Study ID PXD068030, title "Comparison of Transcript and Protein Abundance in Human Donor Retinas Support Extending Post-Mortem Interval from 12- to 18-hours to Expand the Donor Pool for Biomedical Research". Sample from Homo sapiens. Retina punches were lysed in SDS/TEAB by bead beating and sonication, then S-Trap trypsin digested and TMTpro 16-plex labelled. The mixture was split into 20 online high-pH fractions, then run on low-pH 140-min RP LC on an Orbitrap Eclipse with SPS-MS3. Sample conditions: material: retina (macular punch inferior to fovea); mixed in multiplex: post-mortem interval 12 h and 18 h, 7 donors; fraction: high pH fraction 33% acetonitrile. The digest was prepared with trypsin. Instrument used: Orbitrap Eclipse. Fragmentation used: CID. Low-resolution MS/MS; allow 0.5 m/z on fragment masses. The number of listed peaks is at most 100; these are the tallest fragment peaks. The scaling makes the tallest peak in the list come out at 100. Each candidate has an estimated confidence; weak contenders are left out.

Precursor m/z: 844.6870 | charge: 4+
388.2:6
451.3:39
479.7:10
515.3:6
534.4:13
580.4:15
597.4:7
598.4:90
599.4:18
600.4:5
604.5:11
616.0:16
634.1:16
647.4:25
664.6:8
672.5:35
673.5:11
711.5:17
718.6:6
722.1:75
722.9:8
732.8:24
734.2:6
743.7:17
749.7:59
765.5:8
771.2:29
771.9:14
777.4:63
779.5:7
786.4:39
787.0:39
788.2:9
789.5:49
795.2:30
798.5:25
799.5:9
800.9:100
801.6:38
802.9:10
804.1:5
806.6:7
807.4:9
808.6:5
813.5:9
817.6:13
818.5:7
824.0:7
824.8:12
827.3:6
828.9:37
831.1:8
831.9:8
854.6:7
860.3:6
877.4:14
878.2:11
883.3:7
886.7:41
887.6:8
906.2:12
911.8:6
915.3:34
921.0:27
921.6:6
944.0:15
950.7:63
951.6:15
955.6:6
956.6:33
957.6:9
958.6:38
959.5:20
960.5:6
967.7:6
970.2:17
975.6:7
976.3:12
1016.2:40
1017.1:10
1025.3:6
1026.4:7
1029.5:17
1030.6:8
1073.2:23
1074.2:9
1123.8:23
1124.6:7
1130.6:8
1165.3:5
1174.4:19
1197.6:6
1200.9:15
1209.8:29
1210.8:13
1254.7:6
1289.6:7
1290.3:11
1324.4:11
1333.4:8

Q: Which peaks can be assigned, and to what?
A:
- y1, 451.3
- y6 2+, 515.3
- b8 2+ or y2-H2O, 580.4
- y2, 598.4
- y2 iso1, 599.4
- b9 2+, 616.0
- b10 2+, 672.5
- y3, 711.5
- b11 2+, 722.1
- b4, 765.5
- b12 2+, 786.4
- y4, 798.5
- y4 iso1, 799.5
- y12 2+, 802.9
- b14 2+, 886.7
- b15-H2O 2+, 906.2
- b15 2+, 915.3
- b16 2+, 950.7
- y5, 958.6
- y5 iso1, 959.5
- y15 2+, 967.7
- b17 2+, 1016.2
- y6, 1029.5
- y6 iso1, 1030.6
- b18 2+, 1073.2
- b19 2+, 1123.8
- y7, 1130.6
- b20 2+, 1174.4
- b21 2+, 1209.8
- b22 2+, 1289.6
- b23-H2O 2+, 1324.4
- b23 2+, 1333.4

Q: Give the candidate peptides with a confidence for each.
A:
  [TMTpro]-FEALAAHDALVELSGAMNTTAC[Carbamidomethyl]SLM[Oxidation]K[TMTpro] (confidence 0.99)

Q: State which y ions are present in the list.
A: y1, y2, y3, y4, y5, y6, y7, y12 and y15.

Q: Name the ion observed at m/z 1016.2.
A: At m/z 1016.2: b17 2+, corresponding to the first 17 residues (FEALAAHDALVELSGAM), charge 2+.

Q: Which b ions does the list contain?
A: b4, b9, b10, b11, b12, b14, b15, b16, b17, b18, b19, b20, b21, b22 and b23.